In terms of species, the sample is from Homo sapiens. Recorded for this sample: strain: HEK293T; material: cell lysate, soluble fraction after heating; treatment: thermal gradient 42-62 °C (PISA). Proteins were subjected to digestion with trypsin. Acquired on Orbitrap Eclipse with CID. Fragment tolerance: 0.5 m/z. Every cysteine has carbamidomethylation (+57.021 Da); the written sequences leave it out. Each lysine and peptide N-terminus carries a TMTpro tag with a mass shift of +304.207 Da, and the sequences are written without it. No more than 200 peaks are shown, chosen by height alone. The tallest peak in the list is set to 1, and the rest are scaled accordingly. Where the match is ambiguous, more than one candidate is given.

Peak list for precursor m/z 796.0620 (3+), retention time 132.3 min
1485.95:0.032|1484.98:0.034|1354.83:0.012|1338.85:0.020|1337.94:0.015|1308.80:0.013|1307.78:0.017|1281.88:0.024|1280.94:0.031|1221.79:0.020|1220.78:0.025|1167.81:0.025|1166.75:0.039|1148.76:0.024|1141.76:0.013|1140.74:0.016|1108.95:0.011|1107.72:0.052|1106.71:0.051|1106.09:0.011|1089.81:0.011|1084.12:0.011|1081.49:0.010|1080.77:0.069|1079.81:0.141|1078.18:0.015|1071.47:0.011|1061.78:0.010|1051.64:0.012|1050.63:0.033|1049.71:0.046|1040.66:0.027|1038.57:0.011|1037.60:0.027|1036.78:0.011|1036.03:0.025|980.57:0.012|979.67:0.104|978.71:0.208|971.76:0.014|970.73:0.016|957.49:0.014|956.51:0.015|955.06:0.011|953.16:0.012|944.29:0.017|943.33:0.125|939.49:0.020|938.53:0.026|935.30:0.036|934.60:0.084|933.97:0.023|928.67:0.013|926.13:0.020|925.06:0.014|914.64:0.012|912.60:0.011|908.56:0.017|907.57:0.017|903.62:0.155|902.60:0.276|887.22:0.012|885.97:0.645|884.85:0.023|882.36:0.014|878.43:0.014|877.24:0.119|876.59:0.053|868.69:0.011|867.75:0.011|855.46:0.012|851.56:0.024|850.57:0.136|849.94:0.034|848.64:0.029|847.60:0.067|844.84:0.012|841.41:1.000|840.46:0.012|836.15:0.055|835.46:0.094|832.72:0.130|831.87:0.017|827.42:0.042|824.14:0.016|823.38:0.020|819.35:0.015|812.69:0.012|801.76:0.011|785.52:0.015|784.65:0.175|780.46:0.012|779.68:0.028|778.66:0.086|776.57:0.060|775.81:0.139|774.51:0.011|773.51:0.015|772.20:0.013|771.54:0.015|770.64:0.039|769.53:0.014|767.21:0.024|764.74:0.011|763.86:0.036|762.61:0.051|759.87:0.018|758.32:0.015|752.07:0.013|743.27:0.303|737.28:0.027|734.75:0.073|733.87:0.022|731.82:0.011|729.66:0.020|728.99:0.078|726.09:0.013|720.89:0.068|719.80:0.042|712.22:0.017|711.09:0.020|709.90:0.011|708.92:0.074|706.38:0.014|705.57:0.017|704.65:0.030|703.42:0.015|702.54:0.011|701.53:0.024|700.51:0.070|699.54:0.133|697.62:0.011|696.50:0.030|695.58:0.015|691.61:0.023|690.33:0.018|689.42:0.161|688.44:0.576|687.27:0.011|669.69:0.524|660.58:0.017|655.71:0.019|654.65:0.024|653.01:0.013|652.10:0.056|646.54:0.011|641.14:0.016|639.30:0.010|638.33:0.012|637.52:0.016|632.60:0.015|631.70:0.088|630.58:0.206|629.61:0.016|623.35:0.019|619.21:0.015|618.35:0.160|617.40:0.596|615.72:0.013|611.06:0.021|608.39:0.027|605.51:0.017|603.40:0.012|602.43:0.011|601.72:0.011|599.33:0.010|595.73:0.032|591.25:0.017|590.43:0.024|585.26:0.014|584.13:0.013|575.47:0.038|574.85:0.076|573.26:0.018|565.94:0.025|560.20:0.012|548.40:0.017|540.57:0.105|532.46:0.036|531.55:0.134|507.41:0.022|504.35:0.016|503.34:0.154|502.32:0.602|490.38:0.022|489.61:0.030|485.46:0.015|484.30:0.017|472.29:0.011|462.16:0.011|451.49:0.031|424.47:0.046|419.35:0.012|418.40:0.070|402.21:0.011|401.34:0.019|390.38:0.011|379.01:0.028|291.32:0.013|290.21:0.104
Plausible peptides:
1) LIVCGMTSNGFTIADPDDR, secure, 99%
Mods: only the fixed ones
Molecular formula: C95[13C]7H165N25[15N]2O34S2
Theoretical neutral mass: 2385.1629 Da
Precursor error: +0.5 ppm
Matched intensity: 58%
Bond coverage: 14 of 18
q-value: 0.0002
From protein: RNA-binding protein RO60 (RO60, P10155)
Species: Homo sapiens
Measured neutral mass: 2385.164 Da
Ions assigned: y(2) at 290.21; b(1) at 418.40; b(1) 13C at 419.35; y(4) at 502.32; y(4) 13C at 503.34; b(2) at 531.55; b(2) 13C at 532.46; b(7)++ at 540.57; y(11)++ at 611.06; y(5) at 617.40; y(5) 13C at 618.35; b(3) at 630.58; b(3) 13C at 631.70; b(10)++ at 669.69; y(6) at 688.44; y(6) 13C at 689.42; b(11)++ at 743.27; y(14)++ at 770.64; b(12)-H2O++ at 784.65; b(13)-H2O++ at 841.41; b(5) at 847.60; b(5) 13C at 848.64; y(8) at 902.60; y(8) 13C at 903.62; b(15)++ at 943.33; b(6) at 978.71; b(6) 13C at 979.67; y(9) at 1049.71; y(9) 13C at 1050.63; b(7) at 1079.81; b(7) 13C at 1080.77; b(8)-H2O at 1148.76; b(8) at 1166.75; b(8) 13C at 1167.81; y(11) at 1220.78; y(11) 13C at 1221.79; b(9) at 1280.94; b(9) 13C at 1281.88; b(11) at 1484.98; b(11) 13C at 1485.95